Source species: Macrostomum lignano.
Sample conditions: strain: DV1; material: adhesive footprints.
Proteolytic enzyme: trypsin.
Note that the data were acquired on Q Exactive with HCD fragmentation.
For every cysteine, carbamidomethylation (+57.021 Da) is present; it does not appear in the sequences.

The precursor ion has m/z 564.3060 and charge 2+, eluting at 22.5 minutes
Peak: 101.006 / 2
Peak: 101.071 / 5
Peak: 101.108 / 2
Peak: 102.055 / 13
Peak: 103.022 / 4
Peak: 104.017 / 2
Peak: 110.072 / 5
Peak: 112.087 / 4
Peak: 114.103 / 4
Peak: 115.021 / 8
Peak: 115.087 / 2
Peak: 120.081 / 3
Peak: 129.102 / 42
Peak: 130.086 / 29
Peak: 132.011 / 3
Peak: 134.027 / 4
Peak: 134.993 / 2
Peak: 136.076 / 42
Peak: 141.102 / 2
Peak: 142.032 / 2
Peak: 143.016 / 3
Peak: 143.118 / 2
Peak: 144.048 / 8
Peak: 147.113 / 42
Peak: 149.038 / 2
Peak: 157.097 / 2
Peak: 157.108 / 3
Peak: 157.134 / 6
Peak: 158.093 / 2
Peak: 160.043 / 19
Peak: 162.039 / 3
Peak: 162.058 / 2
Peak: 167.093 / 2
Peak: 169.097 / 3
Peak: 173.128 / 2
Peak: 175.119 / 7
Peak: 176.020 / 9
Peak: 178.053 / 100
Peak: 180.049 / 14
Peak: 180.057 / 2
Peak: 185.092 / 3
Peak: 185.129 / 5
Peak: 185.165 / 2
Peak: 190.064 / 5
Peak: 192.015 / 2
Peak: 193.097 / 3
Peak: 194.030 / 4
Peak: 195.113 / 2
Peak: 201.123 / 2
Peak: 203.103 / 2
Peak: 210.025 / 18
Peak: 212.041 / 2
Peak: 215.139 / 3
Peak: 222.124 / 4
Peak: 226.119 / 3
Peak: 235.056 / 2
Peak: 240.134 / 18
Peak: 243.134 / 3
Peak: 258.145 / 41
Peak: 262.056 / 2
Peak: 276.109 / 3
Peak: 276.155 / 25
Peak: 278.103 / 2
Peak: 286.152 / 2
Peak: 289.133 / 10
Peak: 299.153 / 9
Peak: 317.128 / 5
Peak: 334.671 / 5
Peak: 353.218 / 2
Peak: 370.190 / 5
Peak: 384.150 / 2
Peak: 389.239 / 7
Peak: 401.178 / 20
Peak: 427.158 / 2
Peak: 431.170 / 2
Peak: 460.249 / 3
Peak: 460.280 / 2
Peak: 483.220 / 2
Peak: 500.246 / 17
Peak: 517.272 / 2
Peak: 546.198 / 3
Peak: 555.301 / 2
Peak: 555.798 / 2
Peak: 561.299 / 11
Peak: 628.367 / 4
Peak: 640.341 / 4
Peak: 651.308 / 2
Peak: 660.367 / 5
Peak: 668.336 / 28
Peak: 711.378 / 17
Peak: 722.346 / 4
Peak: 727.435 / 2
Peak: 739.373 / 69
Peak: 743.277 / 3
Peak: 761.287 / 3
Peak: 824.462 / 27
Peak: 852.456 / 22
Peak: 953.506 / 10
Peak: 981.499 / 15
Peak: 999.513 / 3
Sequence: REDVPAAIEK, 0.99
Modified residues: none
Theoretical neutral mass: 1126.5982 Da
Error: -0.7 ppm
Residues the ladder does not order: R1-E2
Peak annotations: immonium K (101.108), immonium E (102.055), immonium R-NH3 (112.087), y1-H2O (129.102), y1-NH3 (130.086), internal-PA-CO (141.102), y1 (147.113), internal-AI-CO (157.134), internal-PA (169.097), internal-AI (185.129), internal-IE-CO (215.139), internal-PAA (240.134), internal-IE (243.134), y2-H2O (258.145), y2 (276.155), b2 (286.152), b5(2+) (299.153), b6(2+) (334.671), internal-PAAI (353.218), b7(2+) (370.190), b3-NH3 (384.150), y3 (389.239), b3 (401.178), y4 (460.280), b4-NH3 (483.220), b4 (500.246), p-H2O(2+) (555.301), p-NH3(2+) (555.798), y6 (628.367), a6 (640.341), b6-NH3 (651.308), b6 (668.336), a7 (711.378), b7-NH3 (722.346), y7 (727.435), b7 (739.373), a8 (824.462), b8 (852.456), a9 (953.506), b9 (981.499)